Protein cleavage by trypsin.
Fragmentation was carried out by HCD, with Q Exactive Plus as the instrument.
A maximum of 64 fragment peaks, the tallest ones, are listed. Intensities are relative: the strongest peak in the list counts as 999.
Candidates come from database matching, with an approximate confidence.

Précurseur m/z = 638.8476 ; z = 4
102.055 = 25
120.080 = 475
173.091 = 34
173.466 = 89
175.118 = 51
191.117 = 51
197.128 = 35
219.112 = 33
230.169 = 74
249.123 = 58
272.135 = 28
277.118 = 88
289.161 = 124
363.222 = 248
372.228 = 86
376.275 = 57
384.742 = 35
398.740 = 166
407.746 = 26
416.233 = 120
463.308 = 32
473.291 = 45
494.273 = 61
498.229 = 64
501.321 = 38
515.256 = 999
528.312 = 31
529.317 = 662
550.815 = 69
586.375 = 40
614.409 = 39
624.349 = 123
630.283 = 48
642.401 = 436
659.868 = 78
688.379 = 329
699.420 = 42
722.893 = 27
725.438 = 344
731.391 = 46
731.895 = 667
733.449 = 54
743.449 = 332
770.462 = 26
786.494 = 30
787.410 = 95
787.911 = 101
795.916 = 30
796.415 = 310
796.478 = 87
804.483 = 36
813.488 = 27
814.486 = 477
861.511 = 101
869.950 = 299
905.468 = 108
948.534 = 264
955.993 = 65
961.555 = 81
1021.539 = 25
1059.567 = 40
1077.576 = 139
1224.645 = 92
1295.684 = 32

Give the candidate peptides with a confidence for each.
{"[+229.1629]-DALITAFESGAFLK[+229.1629]DPENR": 0.99}

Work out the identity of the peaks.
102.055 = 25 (imm. E)
120.080 = 475 (imm. F)
173.091 = 34 (internal-TA)
173.466 = 89 (?)
175.118 = 51 (y(1)+)
191.117 = 51 (internal-AF-CO)
197.128 = 35 (?)
219.112 = 33 (internal-AF)
230.169 = 74 (tag ion)
249.123 = 58 (internal-FE-CO)
272.135 = 28 (y(2)-NH3+)
277.118 = 88 (internal-FE)
289.161 = 124 (y(2)+)
363.222 = 248 (?)
372.228 = 86 (?)
376.275 = 57 (?)
384.742 = 35 (?)
398.740 = 166 (?)
407.746 = 26 (?)
416.233 = 120 (b(2)+)
463.308 = 32 (?)
473.291 = 45 (internal-K[+229.1629]D)
494.273 = 61 (y(6)++)
498.229 = 64 (y(4)-NH3+)
501.321 = 38 (a(3)+)
515.256 = 999 (y(4)+)
528.312 = 31 (?)
529.317 = 662 (b(3)+)
550.815 = 69 (y(7)++)
586.375 = 40 (internal-LK[+229.1629]D)
614.409 = 39 (a(4)+)
624.349 = 123 (y(8)++)
630.283 = 48 (y(5)+)
642.401 = 436 (b(4)+)
659.868 = 78 (y(9)++)
688.379 = 329 (y(10)++)
699.420 = 42 (?)
722.893 = 27 (y(11)-H2O++)
725.438 = 344 (b(5)-H2O+)
731.391 = 46 (?)
731.895 = 667 (y(11)++)
733.449 = 54 (?)
743.449 = 332 (b(5)+)
770.462 = 26 (?)
786.494 = 30 (a(6)+)
787.410 = 95 (y(12)-H2O++)
787.911 = 101 (y(12)-H2O++ 13C)
795.916 = 30 (?)
796.415 = 310 (y(12)++)
796.478 = 87 (b(6)-H2O+)
804.483 = 36 (?)
813.488 = 27 (?)
814.486 = 477 (b(6)+)
861.511 = 101 (?)
869.950 = 299 (y(13)++)
905.468 = 108 (y(14)++)
948.534 = 264 (?)
955.993 = 65 (y(15)++)
961.555 = 81 (b(7)+)
1021.539 = 25 (?)
1059.567 = 40 (?)
1077.576 = 139 (?)
1224.645 = 92 (?)
1295.684 = 32 (?)

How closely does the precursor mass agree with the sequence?
The calculated m/z comes out at 638.8495, for an error of -2.9 ppm.

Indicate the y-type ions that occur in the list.
y1, y2, y4, y5, y6, y7, y8, y9, y10, y11, y12, y13, y14 and y15.

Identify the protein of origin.
ER membrane protein complex subunit 3 (CTHT_0009180, G0S090, Chaetomium thermophilum), residues 82 to 100.